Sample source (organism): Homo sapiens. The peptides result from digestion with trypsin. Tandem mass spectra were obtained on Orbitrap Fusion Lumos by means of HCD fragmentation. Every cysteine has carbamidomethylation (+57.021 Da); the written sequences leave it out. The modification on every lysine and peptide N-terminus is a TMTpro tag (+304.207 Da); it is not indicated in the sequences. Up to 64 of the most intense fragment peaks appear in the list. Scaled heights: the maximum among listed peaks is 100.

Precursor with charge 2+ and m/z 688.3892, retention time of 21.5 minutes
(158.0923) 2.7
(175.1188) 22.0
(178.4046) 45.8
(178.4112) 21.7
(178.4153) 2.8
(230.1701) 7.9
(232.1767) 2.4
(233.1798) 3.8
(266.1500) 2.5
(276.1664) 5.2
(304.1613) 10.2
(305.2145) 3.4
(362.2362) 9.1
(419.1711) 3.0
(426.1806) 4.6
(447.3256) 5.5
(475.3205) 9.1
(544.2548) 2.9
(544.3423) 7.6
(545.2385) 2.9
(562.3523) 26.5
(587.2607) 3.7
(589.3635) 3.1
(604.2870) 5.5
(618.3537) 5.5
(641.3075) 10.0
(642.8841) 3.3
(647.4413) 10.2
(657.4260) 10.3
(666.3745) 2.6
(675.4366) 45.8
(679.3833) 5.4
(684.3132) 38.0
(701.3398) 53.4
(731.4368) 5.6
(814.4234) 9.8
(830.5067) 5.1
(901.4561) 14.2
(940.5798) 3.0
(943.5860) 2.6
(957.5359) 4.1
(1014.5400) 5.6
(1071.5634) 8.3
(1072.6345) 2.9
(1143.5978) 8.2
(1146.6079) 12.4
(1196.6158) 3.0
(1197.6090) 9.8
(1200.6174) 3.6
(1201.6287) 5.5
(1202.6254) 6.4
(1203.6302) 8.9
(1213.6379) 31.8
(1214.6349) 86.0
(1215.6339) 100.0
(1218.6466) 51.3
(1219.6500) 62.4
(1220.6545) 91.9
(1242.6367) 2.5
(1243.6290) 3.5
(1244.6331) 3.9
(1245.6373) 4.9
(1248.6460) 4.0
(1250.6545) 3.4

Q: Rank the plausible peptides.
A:
* GLSLPPACTR - secure

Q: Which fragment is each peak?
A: y1 = 175.1188; y2 = 276.1664; y5 = 604.2870; y6 = 701.3398; y7 = 814.4234; y8 = 901.4561; y9 = 1014.5400; b1 = 362.2362; b2 = 475.3205; b3 = 562.3523; b4 = 675.4366; b7 = 940.5798; y1-NH3 = 158.0923; y3-NH3 = 419.1711; y5-NH3 = 587.2607; y6-NH3 = 684.3132; b3-H2O = 544.3423; b4-H2O = 657.4260; a2 = 447.3256; a4 = 647.4413; parent-H2O++ = 679.3833; int PPA = 266.1500; int PPAC = 426.1806; whole tag = 305.2145

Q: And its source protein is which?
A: Creatine kinase S-type, mitochondrial (CKMT2, P17540), residues 173 to 182 (shared; other genes: 1).

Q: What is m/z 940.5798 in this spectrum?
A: Assignment for m/z 940.5798: b7, i.e. the first 7 residues (GLSLPPA), charge 1+.